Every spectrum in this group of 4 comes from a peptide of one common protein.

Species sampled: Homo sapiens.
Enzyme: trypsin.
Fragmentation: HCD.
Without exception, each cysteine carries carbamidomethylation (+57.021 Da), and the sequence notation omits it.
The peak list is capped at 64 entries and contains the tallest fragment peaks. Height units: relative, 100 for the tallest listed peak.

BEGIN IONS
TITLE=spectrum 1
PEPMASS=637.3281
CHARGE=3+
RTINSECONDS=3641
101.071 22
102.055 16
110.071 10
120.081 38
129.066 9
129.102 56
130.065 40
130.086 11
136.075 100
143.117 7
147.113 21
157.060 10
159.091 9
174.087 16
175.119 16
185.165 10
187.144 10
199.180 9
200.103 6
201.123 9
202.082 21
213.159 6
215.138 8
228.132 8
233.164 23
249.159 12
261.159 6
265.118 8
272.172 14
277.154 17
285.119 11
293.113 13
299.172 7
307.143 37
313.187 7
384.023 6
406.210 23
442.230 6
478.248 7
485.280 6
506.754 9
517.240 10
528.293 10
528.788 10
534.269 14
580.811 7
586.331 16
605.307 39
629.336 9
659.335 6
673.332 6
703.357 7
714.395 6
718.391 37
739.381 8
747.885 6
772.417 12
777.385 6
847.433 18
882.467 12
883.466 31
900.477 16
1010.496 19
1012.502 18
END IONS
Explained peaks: 147.113 y1 | 307.143 y2 | 406.210 y3 | 534.269 y4 | 605.307 y5 | 718.391 y6 | 847.433 y7 | 1010.496 y8 | 747.885 y12 2+ | 202.082 b2 | 659.335 b6 | 772.417 b7 | 900.477 b8 | 129.102 y1-H2O | 130.086 y1-NH3 | 517.240 y4-NH3 | 285.119 b3-H2O | 882.467 b8-H2O | 442.230 b8-NH3 2+ | 174.087 a2 | 187.144 int TI-CO | 200.103 int AQ | 215.138 int TI | 228.132 int QV | 265.118 int YE-CO | 293.113 int YE | 299.172 int AQV | 313.187 int LAQ | 101.071 imm Q | 102.055 imm E | 136.075 imm Y
Plausible peptides:
* NSTIKDLQYELAQVCK: 0.99

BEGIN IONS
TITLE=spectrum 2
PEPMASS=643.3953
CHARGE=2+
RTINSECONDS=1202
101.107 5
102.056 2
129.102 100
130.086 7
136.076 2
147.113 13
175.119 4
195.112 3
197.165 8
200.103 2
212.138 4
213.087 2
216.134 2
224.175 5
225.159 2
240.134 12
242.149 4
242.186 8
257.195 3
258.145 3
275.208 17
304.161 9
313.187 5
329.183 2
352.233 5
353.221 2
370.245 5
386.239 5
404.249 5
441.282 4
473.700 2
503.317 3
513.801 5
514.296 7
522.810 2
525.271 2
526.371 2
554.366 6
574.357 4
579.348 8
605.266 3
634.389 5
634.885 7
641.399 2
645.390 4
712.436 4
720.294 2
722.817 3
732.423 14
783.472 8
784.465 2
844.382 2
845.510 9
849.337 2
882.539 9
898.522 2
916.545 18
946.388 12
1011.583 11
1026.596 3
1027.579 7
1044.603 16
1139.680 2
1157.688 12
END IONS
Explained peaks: 147.113 y1 | 275.208 y2 | 404.249 y3 | 503.317 y4 | 574.357 y5 | 645.390 y6 | 732.423 y7 | 845.510 y8 | 916.545 y9 | 1044.603 y10 | 522.810 y10 2+ | 1157.688 y11 | 579.348 y11 2+ | 242.186 b2 | 370.245 b3 | 441.282 b4 | 554.366 b5 | 641.399 b6 | 712.436 b7 | 783.472 b8 | 882.539 b9 | 1011.583 b10 | 1139.680 b11 | 129.102 y1-H2O | 130.086 y1-NH3 | 257.195 y2-H2O | 386.239 y3-H2O | 1026.596 y10-H2O | 1027.579 y10-NH3 | 513.801 y10-H2O 2+ | 514.296 y10-NH3 2+ | 224.175 b2-H2O | 225.159 b2-NH3 | 352.233 b3-H2O | 353.221 b3-NH3 | 101.107 a1 | 526.371 a5 | 634.389 parent-H2O 2+ | 634.885 parent-NH3 2+ | 200.103 int QA | 240.134 int EK-H2O | 242.149 int LQ | 258.145 int EK | 313.187 int LQA | 329.183 int SAAV | 102.056 imm E
Plausible peptides:
* KLQALSAAVEKK: 0.99
Looks chimeric with: KIKDPDASKPEDWDER/3 at m/z 643.65, with 175.119 y1 | 304.161 y2 | 605.266 y4 | 720.294 y5 | 849.337 y6 | 946.388 y7

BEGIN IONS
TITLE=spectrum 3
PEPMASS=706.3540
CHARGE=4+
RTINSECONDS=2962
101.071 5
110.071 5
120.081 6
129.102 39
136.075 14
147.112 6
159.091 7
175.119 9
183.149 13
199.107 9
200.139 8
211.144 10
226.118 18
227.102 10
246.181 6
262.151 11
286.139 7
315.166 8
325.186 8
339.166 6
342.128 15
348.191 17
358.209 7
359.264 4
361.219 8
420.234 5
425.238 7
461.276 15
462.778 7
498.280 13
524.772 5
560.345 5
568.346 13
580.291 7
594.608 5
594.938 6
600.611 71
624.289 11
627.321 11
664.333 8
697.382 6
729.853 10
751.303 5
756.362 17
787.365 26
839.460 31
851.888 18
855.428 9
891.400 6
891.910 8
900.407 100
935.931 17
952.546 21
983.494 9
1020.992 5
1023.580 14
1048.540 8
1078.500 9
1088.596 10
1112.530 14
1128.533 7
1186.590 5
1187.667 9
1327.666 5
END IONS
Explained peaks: 175.119 y1 | 262.151 y2 | 361.219 y3 | 498.280 y4 | 627.321 y5 | 756.362 y6 | 855.428 y7 | 983.494 y8 | 1112.530 y9 | 1327.666 y11 | 664.333 y11 2+ | 729.853 y12 2+ | 787.365 y13 2+ | 851.888 y14 2+ | 900.407 y15 2+ | 600.611 y15 3+ | 935.931 y16 2+ | 624.289 y16 3+ | 1020.992 y18 2+ | 1078.500 y19 2+ | 200.139 b2 | 358.209 b4 | 568.346 b6 | 839.460 b9 | 420.234 b9 2+ | 952.546 b10 | 1023.580 b11 | 120.081 b3-H2O 2+ | 183.149 int PI-CO | 199.107 int TP | 211.144 int PI | 227.102 int PE | 286.139 int DGL | 342.128 int PED | 425.238 int PIVD | 101.071 imm Q | 110.071 imm H
Plausible peptides:
* AKGTPIVDGLAPEDMSKEQVEEHVSR: 0.99

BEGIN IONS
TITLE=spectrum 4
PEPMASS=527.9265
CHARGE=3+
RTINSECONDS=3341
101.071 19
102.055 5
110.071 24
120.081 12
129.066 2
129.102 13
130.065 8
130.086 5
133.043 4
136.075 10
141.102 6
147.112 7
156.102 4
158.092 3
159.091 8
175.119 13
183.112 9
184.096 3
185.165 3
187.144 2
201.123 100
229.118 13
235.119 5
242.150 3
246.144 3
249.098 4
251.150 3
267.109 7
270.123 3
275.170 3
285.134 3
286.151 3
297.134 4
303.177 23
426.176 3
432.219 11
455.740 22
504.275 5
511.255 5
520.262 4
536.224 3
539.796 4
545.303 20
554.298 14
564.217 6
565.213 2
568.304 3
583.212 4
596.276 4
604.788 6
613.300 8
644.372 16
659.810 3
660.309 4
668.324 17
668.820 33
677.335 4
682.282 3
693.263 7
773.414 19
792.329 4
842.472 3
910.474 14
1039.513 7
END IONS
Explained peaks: 175.119 y1 | 303.177 y2 | 432.219 y3 | 545.303 y4 | 644.372 y5 | 773.414 y6 | 910.474 y7 | 455.740 y7 2+ | 1039.513 y8 | 520.262 y8 2+ | 613.300 y9 2+ | 677.335 y10 2+ | 229.118 b2 | 158.092 y1-NH3 | 286.151 y2-NH3 | 511.255 y8-H2O 2+ | 604.788 y9-NH3 2+ | 668.324 y10-H2O 2+ | 668.820 y10-NH3 2+ | 792.329 b6-NH3 | 201.123 a2 | 242.150 int LQ | 249.098 int EH-H2O | 267.109 int EH | 101.071 imm Q | 102.055 imm E | 110.071 imm H | 159.091 imm W
Plausible peptides:
* DLQWEHEVLEQR: 0.99

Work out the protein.
Dynein regulatory complex subunit 4 (GAS8, O95995).

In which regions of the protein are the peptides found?
AKGTPIVDGLAPEDMSKEQVEEHVSR (12-37), DLQWEHEVLEQR (323-334), KLQALSAAVEKK (370-381), NSTIKDLQYELAQVCK (414-429).

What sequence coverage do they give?
66 of 478 residues (14%).